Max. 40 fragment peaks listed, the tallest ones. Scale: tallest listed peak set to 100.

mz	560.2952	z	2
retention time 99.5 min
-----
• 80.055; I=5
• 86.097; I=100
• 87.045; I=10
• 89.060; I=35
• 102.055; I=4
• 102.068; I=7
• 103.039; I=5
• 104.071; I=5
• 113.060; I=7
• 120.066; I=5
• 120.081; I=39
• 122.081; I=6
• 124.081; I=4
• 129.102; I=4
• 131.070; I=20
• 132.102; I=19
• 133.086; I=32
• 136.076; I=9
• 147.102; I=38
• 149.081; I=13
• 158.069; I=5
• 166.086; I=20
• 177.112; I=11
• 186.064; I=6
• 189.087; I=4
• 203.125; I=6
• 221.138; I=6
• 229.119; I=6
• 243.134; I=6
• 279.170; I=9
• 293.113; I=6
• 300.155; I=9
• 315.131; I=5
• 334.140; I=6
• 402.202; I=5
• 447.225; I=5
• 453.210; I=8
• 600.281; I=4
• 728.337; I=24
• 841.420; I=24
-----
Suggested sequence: SEHVFQILF (secure)
Mods: none | Calculated mass: 1118.5760 Da | Precursor mass error: -0.2 ppm | Intensity explained: 44% | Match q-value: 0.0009 | Residues whose order the peaks leave open: S1-V4
Ion assignments: 166.086 y1; 279.170 y2; 453.210 b4; 600.281 b5; 728.337 b6; 841.420 b7; 189.087 a2; 86.097 immonium L/I; 102.055 immonium E; 120.081 immonium F

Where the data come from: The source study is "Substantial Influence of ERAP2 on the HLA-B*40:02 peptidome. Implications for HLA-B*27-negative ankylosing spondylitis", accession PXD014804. Species: Homo sapiens. The sample: strain: HMy2.C1R transfected with HLA-B*40:02; material: B lymphoblastoid cells; extract: HLA class I-bound peptides (W6/32 immunoaffinity, acid elution). Enzyme: none (no digestion step). Which instrument and fragmentation? Q Exactive and HCD.